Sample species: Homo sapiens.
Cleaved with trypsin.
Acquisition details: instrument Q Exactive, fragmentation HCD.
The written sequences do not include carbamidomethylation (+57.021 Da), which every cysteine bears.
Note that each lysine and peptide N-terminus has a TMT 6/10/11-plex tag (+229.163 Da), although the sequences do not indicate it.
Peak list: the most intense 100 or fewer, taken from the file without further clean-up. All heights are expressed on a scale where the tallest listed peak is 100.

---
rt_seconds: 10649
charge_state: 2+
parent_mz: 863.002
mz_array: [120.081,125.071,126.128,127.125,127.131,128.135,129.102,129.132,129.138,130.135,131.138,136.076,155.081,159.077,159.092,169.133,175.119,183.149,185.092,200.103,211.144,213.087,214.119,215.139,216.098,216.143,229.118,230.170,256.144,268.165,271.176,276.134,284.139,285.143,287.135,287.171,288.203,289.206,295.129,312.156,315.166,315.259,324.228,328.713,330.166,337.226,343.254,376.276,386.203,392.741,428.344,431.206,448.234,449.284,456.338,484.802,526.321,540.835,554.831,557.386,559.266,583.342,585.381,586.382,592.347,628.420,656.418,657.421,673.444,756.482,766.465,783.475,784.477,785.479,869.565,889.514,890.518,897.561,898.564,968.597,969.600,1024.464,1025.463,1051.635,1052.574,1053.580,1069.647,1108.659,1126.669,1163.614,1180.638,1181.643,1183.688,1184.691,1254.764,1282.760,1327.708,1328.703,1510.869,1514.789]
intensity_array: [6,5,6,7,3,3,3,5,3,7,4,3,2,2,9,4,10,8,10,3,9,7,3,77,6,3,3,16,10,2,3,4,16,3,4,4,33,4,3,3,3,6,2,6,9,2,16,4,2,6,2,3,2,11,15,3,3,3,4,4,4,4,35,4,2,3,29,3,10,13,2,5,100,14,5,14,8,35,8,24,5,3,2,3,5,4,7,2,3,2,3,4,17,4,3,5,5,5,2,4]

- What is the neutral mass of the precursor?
  1723.989 Da, the result of (m/z minus 1.00728) times 2.

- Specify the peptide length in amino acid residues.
  Residues: 15.

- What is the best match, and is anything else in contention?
  #1 LLEAQIATGGVIDPV, probability 0.99

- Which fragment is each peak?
  126.128 → reporter
127.125 → reporter
127.131 → reporter
128.135 → reporter
129.132 → reporter
129.138 → reporter
130.135 → reporter
131.138 → reporter
159.077 → internal TG
185.092 → internal DP-CO
200.103 → internal AQ
213.087 → internal DP
214.119 → internal GGV
215.139 → y2
216.098 → internal TGG
216.143 → y2 isotope
229.118 → internal ID
230.170 → intact tag
287.135 → internal ATGG
312.156 → y3-H2O
315.166 → internal TGGV
315.259 → a1
330.166 → y3
343.254 → b1
428.344 → a2
456.338 → b2
557.386 → a3
585.381 → b3
586.382 → b3 isotope
628.420 → a4
656.418 → b4
657.421 → b4 isotope
756.482 → a5
766.465 → b5-H2O
784.477 → b5
785.479 → b5 isotope
869.565 → a6
897.561 → b6
898.564 → b6 isotope
968.597 → b7
969.600 → b7 isotope
1051.635 → b8-H2O
1069.647 → b8
1108.659 → b9-H2O
1126.669 → b9
1183.688 → b10
1184.691 → b10 isotope
1254.764 → a11
1282.760 → b11
1510.869 → b13